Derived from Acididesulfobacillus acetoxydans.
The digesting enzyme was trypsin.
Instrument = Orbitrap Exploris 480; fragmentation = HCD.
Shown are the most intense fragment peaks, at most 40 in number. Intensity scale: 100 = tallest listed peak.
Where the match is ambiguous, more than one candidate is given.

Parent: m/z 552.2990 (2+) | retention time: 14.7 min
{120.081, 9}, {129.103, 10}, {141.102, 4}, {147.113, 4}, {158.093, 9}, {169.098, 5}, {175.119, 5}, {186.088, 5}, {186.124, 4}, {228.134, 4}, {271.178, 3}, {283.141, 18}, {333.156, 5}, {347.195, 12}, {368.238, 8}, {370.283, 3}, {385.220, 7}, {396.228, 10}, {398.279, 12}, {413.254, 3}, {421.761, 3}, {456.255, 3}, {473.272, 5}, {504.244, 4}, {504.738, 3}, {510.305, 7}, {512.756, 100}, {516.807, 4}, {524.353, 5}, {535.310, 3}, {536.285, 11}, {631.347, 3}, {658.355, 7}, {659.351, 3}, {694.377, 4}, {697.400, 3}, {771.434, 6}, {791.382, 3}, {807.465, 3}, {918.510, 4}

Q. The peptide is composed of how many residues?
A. 10 residues.

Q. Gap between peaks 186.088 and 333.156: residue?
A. Difference 147.068, in line with phenylalanine (F) (residue mass 147.068).

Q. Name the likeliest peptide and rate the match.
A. NAFIANPTQK, 0.99

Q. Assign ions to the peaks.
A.
120.081  F immonium
129.103  y1-H2O
147.113  y1
158.093  a2
186.088  b2
333.156  b3
473.272  y4
658.355  y6
771.434  y7
918.510  y8

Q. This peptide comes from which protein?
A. Penicillin-binding protein 1A (DEACI_2858, A0A8S0Y3L3), residues 143 to 152.

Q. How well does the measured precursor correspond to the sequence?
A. Theoretical m/z 552.2958; mass error +5.7 ppm.

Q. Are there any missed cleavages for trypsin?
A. No.

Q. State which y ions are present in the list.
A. y1, y4, y6, y7 and y8.